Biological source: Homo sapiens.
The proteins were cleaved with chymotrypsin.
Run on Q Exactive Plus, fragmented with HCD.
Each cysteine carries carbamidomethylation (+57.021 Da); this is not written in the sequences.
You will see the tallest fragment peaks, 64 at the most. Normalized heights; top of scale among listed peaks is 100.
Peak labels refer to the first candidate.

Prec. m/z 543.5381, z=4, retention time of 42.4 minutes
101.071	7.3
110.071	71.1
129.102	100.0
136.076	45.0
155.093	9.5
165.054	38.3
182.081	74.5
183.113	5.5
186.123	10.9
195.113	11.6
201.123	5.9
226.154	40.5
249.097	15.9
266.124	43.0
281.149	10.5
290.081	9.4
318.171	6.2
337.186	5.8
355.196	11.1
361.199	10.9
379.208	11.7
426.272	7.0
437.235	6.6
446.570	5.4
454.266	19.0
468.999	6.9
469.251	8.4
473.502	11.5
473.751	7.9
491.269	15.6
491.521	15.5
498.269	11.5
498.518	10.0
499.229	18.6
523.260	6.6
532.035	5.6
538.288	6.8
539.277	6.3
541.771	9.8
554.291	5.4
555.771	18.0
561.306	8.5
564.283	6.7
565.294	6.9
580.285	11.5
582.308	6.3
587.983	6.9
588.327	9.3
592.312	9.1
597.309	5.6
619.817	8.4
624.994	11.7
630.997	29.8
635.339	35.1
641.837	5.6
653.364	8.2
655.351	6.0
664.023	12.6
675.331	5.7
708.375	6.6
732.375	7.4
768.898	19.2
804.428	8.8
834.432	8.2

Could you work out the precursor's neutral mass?
Neutral mass: 2170.123 Da; formula: (m/z − 1.00728) × 4.

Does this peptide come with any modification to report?
The answer is no.

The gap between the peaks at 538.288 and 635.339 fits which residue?
For a gap of 97.051, the match is proline (P), with residue mass 97.053.

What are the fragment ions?
* 182.08 = y_1 +Y
* 281.15 = y_2 +V
* 538.29 = y_4 +KE
* 635.34 = y_5 +P
* 318.17 = y_5++
* 834.43 = y_7 +AQ
* 732.38 = y_12++
* 266.12 = b_2 +HQ
* 379.21 = b_3 +I
* 523.26 = b_5 +GS
* 580.29 = b_6 +G
* 708.38 = b_7 +K
* 499.23 = b_9++ +CE
* 555.77 = b_10++ +I
* 619.82 = b_11++ +K
* 446.57 = b_12+++ +V
* 768.90 = b_14++ +AQ
* 587.98 = b_16+++ +PK
* 631.00 = b_17+++ +E
* 664.02 = b_18+++ +V
* 249.10 = b_2-NH3
* 361.20 = b_3-H2O
* 539.28 = parent-NH3++++
* 186.12 = internal-GK
* 226.15 = internal-PK
* 290.08 = internal-CE
* 337.19 = internal-PKE-H2O
* 355.20 = internal-PKE
* 454.27 = internal-PKEV
* 101.07 = Q immonium
* 110.07 = H immonium
* 136.08 = Y immonium

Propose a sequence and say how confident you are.
HQIGSGKCEIKVAQPKEVY 0.99

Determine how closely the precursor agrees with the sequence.
Calculated m/z: 543.5374; error: +1.3 ppm.

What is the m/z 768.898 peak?
m/z: 768.898 | Ion: b_14++ | Description: the first 14 residues (HQIGSGKCEIKVAQ), charge 2+

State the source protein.
Heterogeneous nuclear ribonucleoprotein D-like (HNRNPDL, O14979), residues 296 to 314.